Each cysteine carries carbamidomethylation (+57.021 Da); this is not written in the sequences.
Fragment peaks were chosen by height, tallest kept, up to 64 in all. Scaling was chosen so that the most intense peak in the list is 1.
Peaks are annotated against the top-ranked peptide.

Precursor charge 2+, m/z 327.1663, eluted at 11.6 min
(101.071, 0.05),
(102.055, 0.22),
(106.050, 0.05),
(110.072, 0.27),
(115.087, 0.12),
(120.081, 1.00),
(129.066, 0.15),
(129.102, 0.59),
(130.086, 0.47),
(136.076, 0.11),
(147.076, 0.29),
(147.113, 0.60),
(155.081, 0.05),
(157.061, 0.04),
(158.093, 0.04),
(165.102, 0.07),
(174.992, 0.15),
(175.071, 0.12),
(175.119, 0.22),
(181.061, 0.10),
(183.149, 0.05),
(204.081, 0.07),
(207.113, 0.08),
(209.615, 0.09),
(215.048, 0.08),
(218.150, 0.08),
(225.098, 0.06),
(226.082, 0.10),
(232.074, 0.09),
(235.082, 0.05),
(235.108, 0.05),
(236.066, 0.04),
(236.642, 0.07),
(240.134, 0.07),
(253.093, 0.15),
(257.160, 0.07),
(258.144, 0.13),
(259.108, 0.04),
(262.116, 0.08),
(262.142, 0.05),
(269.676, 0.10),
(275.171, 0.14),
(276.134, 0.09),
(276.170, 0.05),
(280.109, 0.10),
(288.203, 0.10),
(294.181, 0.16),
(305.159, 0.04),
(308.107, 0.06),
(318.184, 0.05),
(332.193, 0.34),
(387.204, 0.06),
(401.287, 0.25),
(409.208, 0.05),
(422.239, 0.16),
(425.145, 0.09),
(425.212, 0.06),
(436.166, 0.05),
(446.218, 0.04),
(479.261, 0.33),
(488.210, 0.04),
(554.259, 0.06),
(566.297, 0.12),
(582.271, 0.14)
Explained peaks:
| m/z | ion |
|---|---|
| 120.081 | imm. F |
| 147.113 | y1 |
| 129.102 | y1-H2O |
| 130.086 | y1-NH3 |
| 332.193 | y4 |
| 479.261 | y5 |
| 147.076 | a2 |
| 129.066 | internal GA |
| 275.171 | y3 |
| 258.144 | y3-NH3 |
| 566.297 | y6 |
| 175.071 | b2 |
| 276.134 | internal FGA |
| 207.113 | internal SF-CO |
| 240.134 | y5++ |
| 257.160 | y3-H2O |
| 101.071 | internal GA-CO |
| 235.108 | internal SF |
| 157.061 | b2-H2O |
Sequence: SSFGAGK
Probability correct: 0.95
PTMs: none
Chemical formula: C28H44N8O10
Monoisotopic mass: 652.3180 Da
Precursor error: +0.0 ppm
Share of listed intensity explained: 53%
Cleavages seen: 5 of 6
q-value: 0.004
Protein: Echinoderm microtubule-associated protein-like 2 (EML2, O95834)
Observed mass: 652.318 Da

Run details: Sample from Homo sapiens. Experimental condition: material: cell lysate; extract: anti-vimentin immunoprecipitation. The peptides result from digestion with trypsin. Spectra were acquired by HCD fragmentation; the instrument was Q Exactive HF.